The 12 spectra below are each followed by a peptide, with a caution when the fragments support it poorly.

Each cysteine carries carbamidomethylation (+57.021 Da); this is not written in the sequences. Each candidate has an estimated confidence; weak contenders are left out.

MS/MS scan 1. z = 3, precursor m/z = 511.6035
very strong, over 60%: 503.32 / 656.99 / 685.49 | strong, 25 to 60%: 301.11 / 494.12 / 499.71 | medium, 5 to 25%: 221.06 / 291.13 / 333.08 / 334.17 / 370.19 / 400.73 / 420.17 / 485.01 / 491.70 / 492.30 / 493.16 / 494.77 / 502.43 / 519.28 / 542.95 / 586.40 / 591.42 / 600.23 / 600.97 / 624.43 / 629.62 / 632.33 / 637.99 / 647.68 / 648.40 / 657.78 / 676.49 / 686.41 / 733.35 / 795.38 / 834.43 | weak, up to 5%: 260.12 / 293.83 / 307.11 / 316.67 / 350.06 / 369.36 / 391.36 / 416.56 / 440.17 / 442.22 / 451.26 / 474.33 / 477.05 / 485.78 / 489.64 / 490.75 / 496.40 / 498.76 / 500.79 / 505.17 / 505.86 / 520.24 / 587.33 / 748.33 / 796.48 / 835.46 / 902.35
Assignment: YGLN[+0.9840]HITTLVESGK, 98%
Elemental formula: C68H109N17O23 | Monoisotopic mass: 1531.7882 Da | Precursor error: +0.3 ppm | Intensity explained: 37% | Backbone bonds with an ion: 11 of 13 | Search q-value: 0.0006
Assignments:
y3	291.13
y4	420.17
y5	519.28
y6	632.33
y7	733.35
y8	834.43
y9 2+	474.33
y10 2+	542.95
y11 2+	600.23
y12 2+	656.99
y13 2+	685.49
b2	221.06
y11-H2O 2+	591.42
y13-H2O 2+	676.49
y5 iso1	520.24
y8 iso1	835.46

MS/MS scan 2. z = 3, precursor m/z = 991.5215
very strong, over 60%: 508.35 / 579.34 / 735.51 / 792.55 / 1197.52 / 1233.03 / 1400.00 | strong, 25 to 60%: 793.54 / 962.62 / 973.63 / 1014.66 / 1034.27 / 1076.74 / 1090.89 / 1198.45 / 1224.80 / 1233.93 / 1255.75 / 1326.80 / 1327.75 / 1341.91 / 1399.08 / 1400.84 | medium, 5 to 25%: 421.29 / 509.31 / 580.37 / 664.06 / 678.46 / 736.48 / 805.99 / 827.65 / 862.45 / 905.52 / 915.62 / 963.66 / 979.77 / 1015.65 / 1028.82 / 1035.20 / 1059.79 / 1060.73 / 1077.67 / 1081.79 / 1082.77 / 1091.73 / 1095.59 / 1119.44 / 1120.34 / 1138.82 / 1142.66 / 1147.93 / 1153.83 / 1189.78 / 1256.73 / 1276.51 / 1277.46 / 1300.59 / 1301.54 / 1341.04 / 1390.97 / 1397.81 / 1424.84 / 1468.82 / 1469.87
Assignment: VVGVDSSEAAVQLAAANAELNGLGGVASFVR via the M+1 peak, 90%; else VVGVDSSEAAVQLAAANAELN[+0.9840]GLGGVASFVR, 5%
The 1 Da shift has two readings: isotope or deamidation.
Elemental formula: C128H211N37O44 | Monoisotopic mass: 2970.5411 Da | Intensity explained: 67% | Backbone bonds with an ion: 18 of 30 | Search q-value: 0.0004
Assignments, taking the likeliest candidate:
y3	421.29
y4	508.35
y5	579.34
y6	678.46
y7	735.51
y8	792.55
y9	905.52
y10	962.62
y11	1076.74
y12	1189.78
y20 2+	979.77
b11	1014.66
b12	1142.66
b13	1255.75
b14	1326.80
b15	1397.81
b16	1468.82
b18 2+	827.65
b22 2+	1034.27
b23 2+	1090.89
b24 2+	1119.44
b25 2+	1147.93
b26 2+	1197.52
b27 2+	1233.03
b28 2+	1276.51
b30 2+	1399.08
b23-H2O 2+	1081.79
b25-H2O 2+	1138.82
b10 or y19 2+	915.62
y4 iso1	509.31
y5 iso1	580.37
y7 iso1	736.48
y8 iso1	793.54
y10 iso1	963.66
b11 iso1	1015.65
y11 iso1	1077.67
b13 iso1	1256.73
b14 iso1	1327.75
b16 iso1	1469.87

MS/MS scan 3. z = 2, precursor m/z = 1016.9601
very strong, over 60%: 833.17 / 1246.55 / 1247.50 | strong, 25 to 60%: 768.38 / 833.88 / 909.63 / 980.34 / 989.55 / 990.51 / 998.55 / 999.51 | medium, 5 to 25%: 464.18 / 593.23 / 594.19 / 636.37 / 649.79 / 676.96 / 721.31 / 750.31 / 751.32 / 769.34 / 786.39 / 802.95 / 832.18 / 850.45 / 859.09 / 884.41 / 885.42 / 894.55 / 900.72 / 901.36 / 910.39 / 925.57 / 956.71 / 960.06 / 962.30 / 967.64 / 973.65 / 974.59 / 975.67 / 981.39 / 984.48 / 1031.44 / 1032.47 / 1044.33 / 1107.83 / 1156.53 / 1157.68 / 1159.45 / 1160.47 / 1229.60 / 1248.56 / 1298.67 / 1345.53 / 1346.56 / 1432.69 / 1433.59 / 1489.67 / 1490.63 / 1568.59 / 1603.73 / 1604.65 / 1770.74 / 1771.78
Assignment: DVTLNGSVSQM[+15.9949]YQEMASR via the M+1 peak, 99%
Elemental formula: C82H134N24O32S2 | Monoisotopic mass: 2030.9037 Da | Intensity explained: 45% | Backbone bonds with an ion: 14 of 17 | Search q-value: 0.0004
Assignments:
y4	464.18
y5	593.23
y6	721.31
y7	884.41
y8	1031.44
y9	1159.45
y10	1246.55
y11	1345.53
y12	1432.69
y13	1489.67
y14	1603.73
y15 2+	859.09
y16 2+	909.63
b8	786.39
b14	1568.59
b16	1770.74
b8-H2O	768.38
b10-NH3	984.48
y5 iso1	594.19
y7 iso1	885.42
y8 iso1	1032.47
y9 iso1	1160.47
y10 iso1	1247.50
y12 iso1	1433.59
y13 iso1	1490.63
y14 iso1	1604.65
b16 iso1	1771.78

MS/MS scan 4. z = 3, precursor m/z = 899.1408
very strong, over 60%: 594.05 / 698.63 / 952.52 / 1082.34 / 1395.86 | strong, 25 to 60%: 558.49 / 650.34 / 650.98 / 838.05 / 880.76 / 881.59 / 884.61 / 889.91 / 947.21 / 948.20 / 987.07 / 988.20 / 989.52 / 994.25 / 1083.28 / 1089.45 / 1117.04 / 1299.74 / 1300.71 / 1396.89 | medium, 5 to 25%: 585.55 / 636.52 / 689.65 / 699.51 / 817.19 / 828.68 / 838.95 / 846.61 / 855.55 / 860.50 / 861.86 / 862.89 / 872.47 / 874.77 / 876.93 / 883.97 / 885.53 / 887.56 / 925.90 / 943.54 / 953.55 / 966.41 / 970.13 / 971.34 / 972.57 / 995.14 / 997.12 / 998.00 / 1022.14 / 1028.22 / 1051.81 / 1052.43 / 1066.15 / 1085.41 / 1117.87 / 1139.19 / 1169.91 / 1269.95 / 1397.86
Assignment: CRDYVLGHNALPPLLEQLKENSK via the M+1 peak, 35%; else something unlisted, 65%
Assignments:
y7	846.61
y12	1395.86
y12 2+	698.63
b9 2+	558.49
b10 2+	594.05
b11	1299.74
b15 2+	860.50
b11 2+ or y11 2+	650.34
b11 iso1	1300.71
y12 iso1	1396.89

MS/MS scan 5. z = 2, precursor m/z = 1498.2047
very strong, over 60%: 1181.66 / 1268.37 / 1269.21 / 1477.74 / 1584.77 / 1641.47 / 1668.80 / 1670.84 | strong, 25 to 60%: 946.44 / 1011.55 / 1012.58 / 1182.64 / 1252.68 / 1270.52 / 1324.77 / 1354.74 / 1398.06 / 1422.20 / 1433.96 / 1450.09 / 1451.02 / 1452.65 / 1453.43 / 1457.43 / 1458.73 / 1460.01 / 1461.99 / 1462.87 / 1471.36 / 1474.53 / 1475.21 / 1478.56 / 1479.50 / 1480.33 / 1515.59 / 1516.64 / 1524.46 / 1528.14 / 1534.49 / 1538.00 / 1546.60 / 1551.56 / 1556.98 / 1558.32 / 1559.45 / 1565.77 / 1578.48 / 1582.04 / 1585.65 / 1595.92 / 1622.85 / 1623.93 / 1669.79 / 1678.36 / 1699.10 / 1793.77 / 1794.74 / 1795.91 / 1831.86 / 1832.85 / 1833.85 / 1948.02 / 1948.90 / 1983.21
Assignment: VVGCSCAVITDYGEETAGLSMLQEYLK via the M+2 peak, 90%
Elemental formula: C128H205N31O45S3 | Monoisotopic mass: 2992.3868 Da | Intensity explained: 17% | Backbone bonds with an ion: 6 of 26 | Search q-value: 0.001
Assignments:
y8	1011.55
y10	1181.66
y11	1252.68
y15	1668.80
y16	1831.86
b9	946.44
y8 iso1	1012.58
y10 iso1	1182.64
y15 iso1	1669.79
y16 iso1	1832.85

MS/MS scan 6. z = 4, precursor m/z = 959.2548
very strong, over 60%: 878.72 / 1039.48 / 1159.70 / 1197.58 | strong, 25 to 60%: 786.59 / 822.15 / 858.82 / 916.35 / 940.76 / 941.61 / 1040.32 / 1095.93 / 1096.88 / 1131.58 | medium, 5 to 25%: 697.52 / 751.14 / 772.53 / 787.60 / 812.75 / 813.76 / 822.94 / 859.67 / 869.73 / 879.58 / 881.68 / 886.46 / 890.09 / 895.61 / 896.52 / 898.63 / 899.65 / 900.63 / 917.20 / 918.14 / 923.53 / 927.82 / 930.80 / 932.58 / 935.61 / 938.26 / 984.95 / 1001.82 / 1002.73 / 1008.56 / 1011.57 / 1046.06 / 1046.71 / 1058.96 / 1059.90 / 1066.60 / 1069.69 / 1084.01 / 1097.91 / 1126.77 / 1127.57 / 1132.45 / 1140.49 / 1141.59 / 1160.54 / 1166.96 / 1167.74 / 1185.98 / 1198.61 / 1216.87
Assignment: GGAGAVLEGCRDEEVAALFVDPTASHLVEALLQVLPK via the M+2 peak, 65%; else GGAGAVLEGCRDEEVAALFVDPTASHLVEALLQ[+0.9840]VLPK via the M+1 peak, 10%; else something unlisted, 25%
The 1 Da shift has two readings: isotope or deamidation.
Assignments, taking the likeliest candidate:
y6	697.52
y8	881.68
y19 2+	1039.48
y20 2+	1095.93
y21 2+	1131.58
y22 2+	1166.96
y33 3+	1197.58
b16 2+	786.59
b17 2+	822.15
b18 2+	878.72
b20 2+	1001.82
b21 2+	1058.96
b28 3+	941.61
b34 3+	1159.70
b11-NH3	1011.57

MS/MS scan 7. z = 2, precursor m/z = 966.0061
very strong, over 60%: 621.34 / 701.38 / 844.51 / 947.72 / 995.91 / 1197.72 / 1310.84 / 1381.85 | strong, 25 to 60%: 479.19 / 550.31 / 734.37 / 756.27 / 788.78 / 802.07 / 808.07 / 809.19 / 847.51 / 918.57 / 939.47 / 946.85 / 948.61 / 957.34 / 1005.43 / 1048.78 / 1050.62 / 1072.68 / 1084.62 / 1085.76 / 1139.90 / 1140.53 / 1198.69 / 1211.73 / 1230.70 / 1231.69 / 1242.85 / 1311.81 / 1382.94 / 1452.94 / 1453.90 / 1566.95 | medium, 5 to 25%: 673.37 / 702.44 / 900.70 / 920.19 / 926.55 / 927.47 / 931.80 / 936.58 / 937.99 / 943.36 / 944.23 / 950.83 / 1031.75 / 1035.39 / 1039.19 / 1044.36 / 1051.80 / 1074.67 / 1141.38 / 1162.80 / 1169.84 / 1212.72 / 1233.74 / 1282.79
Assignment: RSSELGAPQSAIIAANW[+31.9898]K, 80%; else something unlisted, 20%
Assignments:
y3	479.19
y4	550.31
y5	621.34
y6	734.37
y7	847.51
y8	918.57
y9	1005.43
y11	1230.70
y16 2+	844.51
b7	701.38
b9	926.55
b11	1084.62
b12	1197.72
b13	1310.84
b14	1381.85
b15	1452.94
b16	1566.95
a7	673.37
a13	1282.79
p-H2O 2+	957.34
b7 iso1	702.44
b11 iso1	1085.76
b12 iso1	1198.69
y11 iso1	1231.69
b13 iso1	1311.81
b14 iso1	1382.94
b15 iso1	1453.90

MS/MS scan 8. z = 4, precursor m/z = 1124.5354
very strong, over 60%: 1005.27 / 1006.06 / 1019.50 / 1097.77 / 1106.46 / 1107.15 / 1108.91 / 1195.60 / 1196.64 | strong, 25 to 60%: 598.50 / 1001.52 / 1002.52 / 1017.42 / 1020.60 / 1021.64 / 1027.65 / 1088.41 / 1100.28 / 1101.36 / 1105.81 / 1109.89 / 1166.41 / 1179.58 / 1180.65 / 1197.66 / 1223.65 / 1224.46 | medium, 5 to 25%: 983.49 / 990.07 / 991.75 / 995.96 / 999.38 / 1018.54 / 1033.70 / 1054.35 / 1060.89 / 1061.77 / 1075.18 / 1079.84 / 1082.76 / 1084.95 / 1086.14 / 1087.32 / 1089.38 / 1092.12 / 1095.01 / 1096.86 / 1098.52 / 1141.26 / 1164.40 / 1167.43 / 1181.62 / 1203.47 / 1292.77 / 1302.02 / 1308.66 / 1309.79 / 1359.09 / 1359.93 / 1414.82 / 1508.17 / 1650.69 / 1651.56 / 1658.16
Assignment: MFETFSYLPPLSDEQIAAQVDYIVANGWIPCLEFAESDK via the M+1 peak, 40%; else MFETFSYLPPLSDEQIAAQVDYIVAN[+0.9840]GWIPCLEFAESDK, 15%; else something unlisted, 45%
The 1 Da shift has two readings: isotope or deamidation.
Assignments, taking the likeliest candidate:
y9	1098.52
y10	1195.60
y10 2+	598.50
y11	1308.66
b8	1019.50
b19 2+	1084.95
b29 2+	1650.69
b8-H2O	1001.52
b8-H2O iso1	1002.52
b8 iso1	1020.60
y10 iso1	1196.64
y11 iso1	1309.79

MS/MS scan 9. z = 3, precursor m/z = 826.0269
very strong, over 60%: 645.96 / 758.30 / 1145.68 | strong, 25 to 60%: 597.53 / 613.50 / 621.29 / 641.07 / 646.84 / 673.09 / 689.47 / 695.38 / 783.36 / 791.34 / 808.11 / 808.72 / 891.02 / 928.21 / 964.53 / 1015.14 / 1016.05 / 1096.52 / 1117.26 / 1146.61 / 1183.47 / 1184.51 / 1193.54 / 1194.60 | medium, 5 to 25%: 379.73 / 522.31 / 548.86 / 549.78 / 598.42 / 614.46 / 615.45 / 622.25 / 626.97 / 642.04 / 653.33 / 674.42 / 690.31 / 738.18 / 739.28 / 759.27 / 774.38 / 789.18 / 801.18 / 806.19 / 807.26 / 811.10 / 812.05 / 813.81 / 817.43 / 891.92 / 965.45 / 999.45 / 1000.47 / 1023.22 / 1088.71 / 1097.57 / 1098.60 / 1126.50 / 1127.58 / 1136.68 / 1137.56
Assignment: GKGGFTFFSSDDADDAVHCQGTR via the M+1 peak, 99%
Elemental formula: C104H151N31O38S | Monoisotopic mass: 2474.0557 Da | Intensity explained: 32% | Backbone bonds with an ion: 11 of 22 | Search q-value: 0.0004
Assignments:
y5	621.29
y6	758.30
y6 2+	379.73
y9 2+	522.31
y15 2+	817.43
y16 2+	891.02
y17 2+	964.53
y18 2+	1015.14
y19 2+	1088.71
y20 2+	1117.26
y21 2+	1145.68
b7	695.38
b15 2+	774.38
y8 or b18 2+	928.21
y5 iso1	622.25
y6 iso1	759.27

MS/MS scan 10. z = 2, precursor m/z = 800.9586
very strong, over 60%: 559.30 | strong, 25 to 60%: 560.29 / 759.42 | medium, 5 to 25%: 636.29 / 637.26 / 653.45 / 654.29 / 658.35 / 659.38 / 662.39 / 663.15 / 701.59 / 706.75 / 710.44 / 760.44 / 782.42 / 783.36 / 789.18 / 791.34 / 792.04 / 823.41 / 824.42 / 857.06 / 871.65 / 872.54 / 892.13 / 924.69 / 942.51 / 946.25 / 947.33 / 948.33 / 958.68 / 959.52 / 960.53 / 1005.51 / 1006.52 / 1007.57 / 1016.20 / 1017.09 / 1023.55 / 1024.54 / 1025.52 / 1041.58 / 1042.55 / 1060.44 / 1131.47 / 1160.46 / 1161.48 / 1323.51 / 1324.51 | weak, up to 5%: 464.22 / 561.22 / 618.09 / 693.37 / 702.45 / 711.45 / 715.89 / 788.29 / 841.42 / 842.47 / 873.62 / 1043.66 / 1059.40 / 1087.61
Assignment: VVLSNGASITVPSSLR via the M+1 peak, 90%
Elemental formula: C69H122N20O23 | Monoisotopic mass: 1598.8992 Da | Intensity explained: 46% | Backbone bonds with an ion: 7 of 15 | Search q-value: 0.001
Assignments:
y5	559.30
y6	658.35
y7	759.42
y8	872.54
y9	959.52
y11	1087.61
y14 2+	701.59
b9	841.42
b11	1041.58
b8-H2O	710.44
b9-H2O	823.41
b11-H2O	1023.55
p-H2O 2+	791.34
y5 iso1	560.29
y6 iso1	659.38
y7 iso1	760.44
y8 iso1	873.62
y9 iso1	960.53
b11 iso1	1042.55

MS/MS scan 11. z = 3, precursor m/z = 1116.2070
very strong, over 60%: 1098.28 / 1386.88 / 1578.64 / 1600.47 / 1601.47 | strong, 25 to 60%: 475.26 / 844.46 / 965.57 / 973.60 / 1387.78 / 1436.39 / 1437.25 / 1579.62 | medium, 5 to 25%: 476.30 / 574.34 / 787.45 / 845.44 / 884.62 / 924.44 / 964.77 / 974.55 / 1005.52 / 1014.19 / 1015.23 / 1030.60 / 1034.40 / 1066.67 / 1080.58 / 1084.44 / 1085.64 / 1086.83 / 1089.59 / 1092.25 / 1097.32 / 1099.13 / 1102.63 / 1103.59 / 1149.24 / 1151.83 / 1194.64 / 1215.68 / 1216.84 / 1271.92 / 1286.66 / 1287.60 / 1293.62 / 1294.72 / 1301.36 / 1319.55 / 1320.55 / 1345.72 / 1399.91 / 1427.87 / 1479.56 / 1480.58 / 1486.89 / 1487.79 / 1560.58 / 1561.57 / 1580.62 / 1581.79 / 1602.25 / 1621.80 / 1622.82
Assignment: AGM[+15.9949]MSYFTEDGLCVPATVIALEEGNVVTQVK via the M+1 peak, 50%; else AGMM[+15.9949]SYFTEDGLCVPATVIALEEGNVVTQVK via the M+1 peak, 45%
The fragments leave the site open.
Assignments, taking the likeliest candidate:
y4	475.26
y5	574.34
y7	787.45
y8	844.46
y9	973.60
y10	1102.63
y11	1215.68
y12	1286.66
y13	1399.91
y17 2+	884.62
y19 2+	1014.19
y24 2+	1271.92
b9	1034.40
b12	1319.55
b13	1479.56
b14	1578.64
b17 2+	924.44
b19 2+	1030.60
b26 2+	1386.88
b27 2+	1436.39
b28 2+	1486.89
b30 2+	1600.47
b14-H2O	1560.58
y4 iso1	476.30
y8 iso1	845.44
y9 iso1	974.55
y10 iso1	1103.59
y11 iso1	1216.84
y12 iso1	1287.60
b12 iso1	1320.55
b13 iso1	1480.58
b14-H2O iso1	1561.57
b14 iso1	1579.62

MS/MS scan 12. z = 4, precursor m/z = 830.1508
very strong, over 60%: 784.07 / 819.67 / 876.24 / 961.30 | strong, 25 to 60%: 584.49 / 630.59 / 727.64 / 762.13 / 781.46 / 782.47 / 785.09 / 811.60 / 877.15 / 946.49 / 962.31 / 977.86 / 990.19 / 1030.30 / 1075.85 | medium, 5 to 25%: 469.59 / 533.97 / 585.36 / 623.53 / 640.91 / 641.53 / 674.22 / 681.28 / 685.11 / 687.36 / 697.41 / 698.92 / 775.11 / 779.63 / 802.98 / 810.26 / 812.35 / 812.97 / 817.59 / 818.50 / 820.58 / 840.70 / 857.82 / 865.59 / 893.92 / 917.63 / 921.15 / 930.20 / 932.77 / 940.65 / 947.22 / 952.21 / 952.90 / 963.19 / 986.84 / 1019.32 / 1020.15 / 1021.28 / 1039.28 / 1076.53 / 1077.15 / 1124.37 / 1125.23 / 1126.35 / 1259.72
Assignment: DSFMSAQEAKDWGLIDEILTERPAAEVHSA via the M+1 peak, 98%
Elemental formula: C144H222N38O50S | Monoisotopic mass: 3315.5718 Da | Intensity explained: 47% | Backbone bonds with an ion: 11 of 29 | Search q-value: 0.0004
Assignments:
y8	781.46
y10 2+	533.97
y14 2+	762.13
y15 2+	819.67
y16 2+	876.24
y17 2+	932.77
y18 2+	961.30
y26 3+	946.49
y27 3+	990.19
b12 2+	698.92
b13 2+	727.64
b18 2+	1019.32
b19 2+	1075.85
b20 2+	1126.35
b22-H2O 2+	1259.72
y16 3+ or y11 2+	584.49
b14 2+ or y21 3+	784.07
y8 iso1	782.47

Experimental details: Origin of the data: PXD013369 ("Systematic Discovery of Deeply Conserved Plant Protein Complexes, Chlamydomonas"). Sampled organism(s): Chlamydomonas reinhardtii. Digestion was done with trypsin. Low-resolution MS/MS; allow 0.5 m/z on fragment masses.